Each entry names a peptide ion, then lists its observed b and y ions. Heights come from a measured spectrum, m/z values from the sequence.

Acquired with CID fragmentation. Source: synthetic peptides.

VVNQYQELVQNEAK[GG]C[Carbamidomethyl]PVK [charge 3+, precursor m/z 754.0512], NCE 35
313.187, 0.05 <b_3+>
343.234, 0.09 <y_3+>
408.723, 0.03 <y_6++>
441.246, 0.05 <b_4+>
473.245, 0.03 <y_7++>
503.265, 0.20 <y_4+>
530.266, 0.08 <y_8++>
594.296, 0.14 <y_9++>
604.309, 0.08 <b_5+>
643.830, 0.11 <y_10++>
700.372, 0.15 <y_11++>
732.367, 0.08 <b_6+>
745.403, 0.18 <y_5+>
764.893, 0.04 <y_12++>
816.440, 0.16 <y_6+>
828.922, 0.15 <y_13++>
861.410, 0.09 <b_7+>
879.444, 0.04 <b_14++>
910.454, 0.54 <y_14++>
945.482, 0.06 <y_7+>
959.460, 0.10 <b_15++>
974.494, 0.46 <b_8+>
1031.505, 1.00 <y_16++>
1057.520, 0.05 <b_17++>
1059.525, 0.10 <y_8+>
1073.563, 0.11 <b_9+>
1081.039, 0.06 <y_17++>
1187.584, 0.06 <y_9+>
1201.621, 0.03 <b_10+>
1286.652, 0.01 <y_10+>

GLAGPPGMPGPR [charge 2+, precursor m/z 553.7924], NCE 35
171.113, 0.02 <b_2+>
242.150, 0.04 <b_3+>
299.171, 0.08 <b_4+>
396.224, 0.03 <b_5+>
404.710, 1.00 <y_8++>
426.246, 0.25 <y_4+>
433.221, 0.31 <y_9++>
468.740, 0.46 <y_10++>
493.277, 0.02 <b_6+>
525.282, 0.03 <y_11++>
614.308, 0.03 <y_6+>
681.339, 0.16 <b_8+>
711.361, 0.12 <y_7+>
808.413, 0.29 <y_8+>
865.435, 0.16 <y_9+>
936.472, 0.05 <y_10+>

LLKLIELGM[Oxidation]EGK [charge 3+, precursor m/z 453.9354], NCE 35
204.134, 0.05 <y_2+>
227.175, 0.11 <b_2+>
240.610, 0.01 <y_4++>
269.121, 0.06 <y_5++>
291.223, 0.03 <b_5++>
325.663, 0.32 <y_6++>
333.177, 0.08 <y_3+>
355.270, 0.21 <b_3+>
390.184, 0.06 <y_7++>
412.286, 0.22 <b_7++>
440.797, 0.05 <b_8++>
468.354, 0.03 <b_4+>
480.212, 0.07 <y_4+>
503.268, 0.02 <y_9++>
514.315, 0.01 <b_9++>
537.234, 0.76 <y_5+>
567.315, 1.00 <y_10++>
578.836, 0.09 <b_10++>
581.438, 0.12 <b_5+>
607.347, 0.02 <b_11++>
623.857, 0.38 <y_11++>
650.318, 0.35 <y_6+>
710.481, 0.38 <b_6+>
779.360, 0.04 <y_7+>
823.565, 0.02 <b_7+>

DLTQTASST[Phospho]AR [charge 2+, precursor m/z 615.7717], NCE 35
175.119, 0.04 <y_1+>
229.118, 0.13 <b_2+>
246.156, 0.15 <y_2+>
330.166, 0.22 <b_3+>
336.639, 0.01 <y_6++>
387.163, 0.01 <y_7++>
427.170, 0.25 <y_3+>
451.192, 0.10 <y_8++>
458.225, 0.14 <b_4+>
501.716, 1.00 <y_9++>
514.202, 0.40 <y_4+>
558.258, 0.62 <y_10++>
559.272, 0.46 <b_5+>
601.234, 0.98 <y_5+>
630.309, 0.28 <b_6+>
672.271, 0.67 <y_6+>
717.341, 0.17 <b_7+>
773.319, 0.70 <y_7+>
804.373, 0.08 <b_8+>
901.378, 0.15 <y_8+>
985.387, 0.04 <b_9+>
1002.425, 0.16 <y_9+>
1056.425, 0.10 <b_10+>

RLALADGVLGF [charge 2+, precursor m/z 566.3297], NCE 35
166.086, 0.13 <y_1+>
223.108, 0.39 <y_2+>
270.192, 0.03 <b_2+>
336.192, 0.42 <y_3+>
341.230, 0.05 <b_3+>
398.737, 0.16 <b_8++>
435.260, 0.03 <y_4+>
454.314, 0.09 <b_4+>
455.279, 0.47 <b_9++>
483.790, 1.00 <b_10++>
492.282, 0.12 <y_5+>
525.351, 0.14 <b_5+>
607.309, 0.08 <y_6+>
640.378, 0.07 <b_6+>
678.346, 0.06 <y_7+>
697.399, 0.05 <b_7+>
791.430, 0.03 <y_8+>
796.468, 0.88 <b_8+>
862.467, 0.02 <y_9+>
909.552, 0.76 <b_9+>
966.573, 0.28 <b_10+>

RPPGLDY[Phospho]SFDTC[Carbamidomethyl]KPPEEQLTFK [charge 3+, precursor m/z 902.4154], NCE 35
254.161, 0.04 <b_2+>
294.181, 0.03 <y_2+>
395.229, 0.03 <y_3+>
483.708, 0.01 <b_8++>
496.258, 0.01 <y_8++>
508.313, 0.02 <y_4+>
521.319, 0.02 <b_5+>
544.785, 0.12 <y_9++>
557.242, 0.01 <b_9++>
608.832, 0.06 <y_10++>
614.755, 0.04 <b_10++>
636.346, 0.12 <b_6+>
665.279, 0.06 <b_11++>
688.848, 0.03 <y_11++>
739.371, 0.17 <y_12++>
745.294, 0.04 <b_12++>
765.414, 0.05 <y_6+>
796.885, 0.03 <y_13++>
809.342, 0.04 <b_13++>
857.868, 0.03 <b_14++>
870.419, 0.06 <y_14++>
879.376, 0.03 <b_7+>
966.408, 0.02 <b_8+>
991.509, 0.09 <y_8+>
1035.450, 0.14 <y_16++>
1088.562, 1.00 <y_9+>
1099.467, 0.01 <b_18++>
1113.476, 0.06 <b_9+>
1149.505, 0.02 <y_18++>
1156.009, 0.04 <b_19++>
1178.016, 0.14 <y_19++>
1206.532, 0.02 <b_20++>
1216.657, 0.04 <y_10+>
1226.543, 0.53 <y_20++>
1228.503, 0.23 <b_10+>
1275.069, 0.06 <y_21++>
1280.067, 0.04 <b_21++>
1329.551, 0.05 <b_11+>
1477.736, 0.02 <y_12+>
1489.582, 0.08 <b_12+>
1617.677, 0.03 <b_13+>

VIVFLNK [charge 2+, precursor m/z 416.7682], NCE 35
213.160, 0.32 <b_2+>
261.156, 0.02 <y_2+>
310.692, 0.01 <y_5++>
312.228, 0.05 <b_3+>
374.240, 0.02 <y_3+>
459.297, 0.01 <b_4+>
521.308, 0.14 <y_4+>
572.381, 0.04 <b_5+>
620.377, 1.00 <y_5+>
733.461, 0.02 <y_6+>

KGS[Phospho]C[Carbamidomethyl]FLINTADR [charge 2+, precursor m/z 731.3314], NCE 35
290.146, 0.04 <y_2+>
345.182, 0.01 <y_6++>
353.122, 0.10 <b_3+>
361.183, 0.17 <y_3+>
443.698, 0.08 <b_7++>
462.231, 0.27 <y_4+>
475.259, 0.01 <y_8++>
513.153, 0.03 <b_4+>
551.244, 0.02 <b_9++>
555.274, 0.05 <y_9++>
576.274, 1.00 <y_5+>
638.773, 0.07 <y_10++>
660.221, 0.22 <b_5+>
667.284, 0.16 <y_11++>
689.358, 0.98 <y_6+>
773.305, 0.28 <b_6+>
802.442, 0.46 <y_7+>
886.389, 0.46 <b_7+>
949.510, 0.35 <y_8+>
1000.432, 0.12 <b_8+>
1101.480, 0.03 <b_9+>
1109.541, 0.71 <y_9+>
1172.517, 0.06 <b_10+>
1276.539, 0.14 <y_10+>
1287.544, 0.22 <b_11+>
1333.561, 0.10 <y_11+>

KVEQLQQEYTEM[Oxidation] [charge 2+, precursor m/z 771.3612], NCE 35
295.096, 0.13 <y_2+>
357.213, 0.08 <b_3+>
396.144, 0.40 <y_3+>
485.272, 0.08 <b_4+>
559.207, 0.39 <y_4+>
598.356, 0.40 <b_5+>
624.317, 0.07 <b_10++>
688.249, 0.26 <y_5+>
688.838, 0.27 <b_11++>
726.414, 0.54 <b_6+>
816.308, 0.41 <y_6+>
854.473, 0.33 <b_7+>
944.367, 0.35 <y_7+>
983.516, 0.53 <b_8+>
1057.451, 0.17 <y_8+>
1146.579, 1.00 <b_9+>
1185.509, 0.12 <y_9+>
1247.627, 0.54 <b_10+>
1314.552, 0.09 <y_10+>
1376.669, 0.55 <b_11+>
1413.620, 0.01 <y_11+>

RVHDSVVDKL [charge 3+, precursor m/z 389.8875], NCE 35
132.102, 0.09 <y_1+>
188.116, 0.06 <y_3++>
197.121, 0.18 <b_3++>
237.650, 0.04 <y_4++>
254.635, 0.81 <b_4++>
256.177, 0.08 <b_2+>
260.197, 0.11 <y_2+>
287.184, 0.05 <y_5++>
298.151, 1.00 <b_5++>
330.700, 0.06 <y_6++>
347.685, 0.38 <b_6++>
375.224, 0.37 <y_3+>
393.236, 0.03 <b_3+>
397.219, 0.05 <b_7++>
454.733, 0.48 <b_8++>
456.743, 0.05 <y_8++>
474.292, 0.84 <y_4+>
508.263, 0.10 <b_4+>
518.780, 0.44 <b_9++>
573.361, 0.35 <y_5+>
595.295, 0.11 <b_5+>
660.393, 0.22 <y_6+>
694.363, 0.10 <b_6+>
775.420, 0.06 <y_7+>
793.432, 0.06 <b_7+>
908.458, 0.05 <b_8+>

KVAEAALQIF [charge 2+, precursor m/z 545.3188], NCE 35
166.086, 0.14 <y_1+>
228.171, 0.01 <b_2+>
279.170, 0.45 <y_2+>
299.208, 0.04 <b_3+>
342.208, 0.02 <b_7++>
406.237, 0.17 <b_8++>
407.229, 0.16 <y_3+>
428.250, 0.15 <b_4+>
462.779, 0.99 <b_9++>
499.287, 0.16 <b_5+>
520.313, 0.21 <y_4+>
570.325, 0.27 <b_6+>
591.350, 0.08 <y_5+>
662.387, 0.09 <y_6+>
683.409, 0.27 <b_7+>
791.430, 0.04 <y_7+>
811.467, 1.00 <b_8+>
862.467, 0.03 <y_8+>
924.551, 0.37 <b_9+>
961.535, 0.06 <y_9+>

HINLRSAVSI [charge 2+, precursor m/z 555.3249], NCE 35
219.134, 0.10 <y_2+>
251.150, 0.36 <b_2+>
318.202, 0.02 <y_3+>
389.239, 0.02 <y_4+>
396.727, 0.15 <b_7++>
446.262, 0.84 <b_8++>
476.271, 0.05 <y_5+>
478.277, 0.05 <b_4+>
486.795, 0.03 <y_9++>
489.778, 0.83 <b_9++>
632.373, 0.08 <y_6+>
634.378, 0.05 <b_5+>
721.410, 0.01 <b_6+>
745.457, 0.14 <y_7+>
792.448, 0.07 <b_7+>
859.500, 1.00 <y_8+>
891.516, 0.24 <b_8+>
972.584, 0.18 <y_9+>
978.548, 0.04 <b_9+>

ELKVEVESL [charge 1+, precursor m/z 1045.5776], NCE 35
371.229, 0.11 <b_3+>
447.245, 0.03 <y_4+>
470.297, 0.46 <b_4+>
576.288, 0.02 <y_5+>
599.340, 0.48 <b_5+>
675.356, 0.11 <y_6+>
698.408, 0.79 <b_6+>
803.451, 0.44 <y_7+>
827.451, 1.00 <b_7+>
914.483, 0.97 <b_8+>
916.535, 0.32 <y_8+>

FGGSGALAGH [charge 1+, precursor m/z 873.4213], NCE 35
284.135, 0.31 <y_3+>
397.219, 0.29 <y_4+>
468.257, 0.16 <y_5+>
477.209, 0.09 <b_6+>
525.278, 0.20 <y_6+>
590.293, 0.22 <b_7+>
612.310, 0.22 <y_7+>
661.330, 0.76 <b_8+>
669.331, 1.00 <y_8+>
718.352, 0.67 <b_9+>
726.353, 0.24 <y_9+>